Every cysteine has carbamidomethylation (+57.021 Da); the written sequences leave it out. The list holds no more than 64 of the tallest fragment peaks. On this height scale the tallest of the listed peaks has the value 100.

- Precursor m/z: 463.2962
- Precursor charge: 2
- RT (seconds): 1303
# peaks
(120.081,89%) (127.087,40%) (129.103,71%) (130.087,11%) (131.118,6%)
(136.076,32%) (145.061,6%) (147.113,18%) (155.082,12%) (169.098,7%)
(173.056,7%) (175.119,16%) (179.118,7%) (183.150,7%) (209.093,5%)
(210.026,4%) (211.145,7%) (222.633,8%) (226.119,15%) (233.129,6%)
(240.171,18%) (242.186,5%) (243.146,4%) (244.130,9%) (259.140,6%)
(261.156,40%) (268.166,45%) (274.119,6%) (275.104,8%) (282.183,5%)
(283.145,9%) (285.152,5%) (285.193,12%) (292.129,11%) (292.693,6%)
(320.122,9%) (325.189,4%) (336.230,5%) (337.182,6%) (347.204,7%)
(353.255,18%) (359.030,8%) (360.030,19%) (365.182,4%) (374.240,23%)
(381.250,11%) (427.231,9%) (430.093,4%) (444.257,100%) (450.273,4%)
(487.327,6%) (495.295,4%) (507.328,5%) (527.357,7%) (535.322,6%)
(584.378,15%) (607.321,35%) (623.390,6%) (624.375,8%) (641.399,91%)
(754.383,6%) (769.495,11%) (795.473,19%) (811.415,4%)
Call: (+43.01)-LKGPLLNK - moderate, 75%; or LK(+43.01)GPLLNK - very low, 10%
Too few site-determining ions to place the modification firmly.
Source protein: Complement C3 (C3, P01024) | Location: 1202-1209 | Taxon: Homo sapiens | Measured neutral mass: 924.578 Da
Ions assigned (top candidate): [(147.113, "y(1)"), (261.156, "y(2)"), (374.240, "y(3)"), (487.327, "y(4)"), (584.378, "y(5)"), (292.693, "y(5)++"), (641.399, "y(6)"), (769.495, "y(7)"), (285.193, "b(2)"), (130.087, "y(1)-NH3"), (243.146, "y(2)-H2O"), (244.130, "y(2)-NH3"), (624.375, "y(6)-NH3"), (268.166, "b(2)-NH3"), (325.189, "b(3)-NH3"), (535.322, "b(5)-NH3"), (129.103, "a(1)"), (381.250, "GPLL internal")]

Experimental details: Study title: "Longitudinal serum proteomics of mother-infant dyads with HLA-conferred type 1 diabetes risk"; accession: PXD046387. Sample: Homo sapiens. Sample conditions: material: serum; clinical group: HLA-conferred type 1 diabetes risk. Protease: trypsin. The spectra come from Q Exactive HF, and fragmentation was by HCD.